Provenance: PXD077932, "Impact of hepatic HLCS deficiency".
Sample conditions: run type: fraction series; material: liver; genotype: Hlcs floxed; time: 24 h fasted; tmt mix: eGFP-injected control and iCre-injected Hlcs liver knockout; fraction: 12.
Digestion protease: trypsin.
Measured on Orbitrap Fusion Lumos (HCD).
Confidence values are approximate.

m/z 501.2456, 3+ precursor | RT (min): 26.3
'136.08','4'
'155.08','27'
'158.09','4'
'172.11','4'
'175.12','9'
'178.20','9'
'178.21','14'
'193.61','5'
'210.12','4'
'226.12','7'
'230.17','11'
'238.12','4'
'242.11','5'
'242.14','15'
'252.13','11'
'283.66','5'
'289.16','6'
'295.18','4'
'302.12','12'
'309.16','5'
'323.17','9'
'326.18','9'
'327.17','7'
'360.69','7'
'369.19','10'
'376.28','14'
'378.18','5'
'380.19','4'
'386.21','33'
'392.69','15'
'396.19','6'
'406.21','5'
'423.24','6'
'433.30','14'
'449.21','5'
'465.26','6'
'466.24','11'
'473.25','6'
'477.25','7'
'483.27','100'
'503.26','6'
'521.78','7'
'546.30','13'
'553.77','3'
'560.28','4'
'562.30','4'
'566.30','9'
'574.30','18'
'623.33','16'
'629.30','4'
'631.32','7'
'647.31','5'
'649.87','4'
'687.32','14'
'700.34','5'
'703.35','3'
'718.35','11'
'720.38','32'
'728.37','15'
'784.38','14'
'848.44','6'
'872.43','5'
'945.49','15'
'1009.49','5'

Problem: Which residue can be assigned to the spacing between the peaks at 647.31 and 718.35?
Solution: The gap is 71.04, which matches alanine (A), residue mass 71.04.

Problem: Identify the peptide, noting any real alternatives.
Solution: SGPPGPPGAPGM(ox)PPGGR (near certain)

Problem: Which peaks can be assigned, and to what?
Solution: 155.08 int. GP, 158.09 y(1)-NH3, 175.12 y(1), 193.61 y(4)²⁺, 226.12 int. PGA, 242.11 b(3), 242.14 y(5)²⁺, 252.13 int. GPP, 289.16 y(3), 302.12 int. PGM(ox), 309.16 int. GPPG, 323.17 int. PPGA, 360.69 y(8)-CH4SO²⁺, 369.19 y(4)-NH3, 378.18 b(5)-H2O, 380.19 int. PGAPG, 386.21 y(4), 392.69 y(8)²⁺, 396.19 b(5), 406.21 int. PGPPG, 466.24 y(5)-NH3, 477.25 int. PGPPGA, 483.27 y(5), 503.26 int. PPGPPG, 521.78 y(12)-CH4SO²⁺, 553.77 y(12)²⁺, 566.30 y(6)-CH4SO, 623.33 y(7)-CH4SO, 629.30 b(8)-H2O, 647.31 b(8), 687.32 y(7), 700.34 b(9)-H2O, 718.35 b(9), 720.38 y(8)-CH4SO, 784.38 y(8), 848.44 y(10)-CH4SO, 872.43 b(11), 945.49 y(11)-CH4SO, 1009.49 y(11)

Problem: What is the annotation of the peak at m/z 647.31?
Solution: m/z 647.31 is assigned as b(8), that is, the first 8 residues (SGPPGPPG), charge 1+.